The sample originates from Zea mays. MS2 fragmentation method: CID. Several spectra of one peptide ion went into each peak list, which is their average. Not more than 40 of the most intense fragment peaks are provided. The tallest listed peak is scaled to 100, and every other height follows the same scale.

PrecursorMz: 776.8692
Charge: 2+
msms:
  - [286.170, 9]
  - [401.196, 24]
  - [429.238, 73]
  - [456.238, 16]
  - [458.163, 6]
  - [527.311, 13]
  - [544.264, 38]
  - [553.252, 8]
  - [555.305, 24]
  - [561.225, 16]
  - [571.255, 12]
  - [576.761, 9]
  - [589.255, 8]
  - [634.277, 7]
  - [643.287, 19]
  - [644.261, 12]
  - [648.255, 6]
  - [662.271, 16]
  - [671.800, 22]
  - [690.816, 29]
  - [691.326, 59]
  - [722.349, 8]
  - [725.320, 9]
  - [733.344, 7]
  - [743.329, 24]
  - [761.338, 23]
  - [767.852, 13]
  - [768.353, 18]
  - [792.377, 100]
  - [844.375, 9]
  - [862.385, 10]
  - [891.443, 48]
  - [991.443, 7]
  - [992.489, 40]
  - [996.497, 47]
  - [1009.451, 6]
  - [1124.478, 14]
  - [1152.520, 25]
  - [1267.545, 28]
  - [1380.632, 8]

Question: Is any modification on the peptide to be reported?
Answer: Yes: carbamidomethylation on C5.

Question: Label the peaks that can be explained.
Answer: 429.238: y(4), 544.264: y(5), 691.326: y(6), 792.377: y(7), 891.443: y(8), 992.489: y(9), 1152.520: y(10), 576.761: y(10)^2, 1267.545: y(11), 634.277: y(11)^2, 1380.632: y(12), 690.816: y(12)^2, 286.170: b(3), 401.196: b(4), 561.225: b(5), 662.271: b(6), 761.338: b(7), 862.385: b(8), 1009.451: b(9), 1124.478: b(10), 644.261: b(6)-H2O, 743.329: b(7)-H2O, 844.375: b(8)-H2O, 991.443: b(9)-H2O, 733.344: a(7), 767.852: precursor-H2O^2, 768.353: precursor-H2O^2+i

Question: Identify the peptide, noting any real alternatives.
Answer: TALDC[Carbamidomethyl]TVTFDPANK (near certain, 99%)

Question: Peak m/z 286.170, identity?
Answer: m/z 286.170, ion b(3), the first 3 residues (TAL), charge 1+.

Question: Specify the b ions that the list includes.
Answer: b3, b4, b5, b6, b7, b8, b9 and b10.

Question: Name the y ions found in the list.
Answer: y4, y5, y6, y7, y8, y9, y10, y11 and y12.

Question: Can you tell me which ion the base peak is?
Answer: m/z 792.377, ion y(7), the last 7 residues (TFDPANK), charge 1+.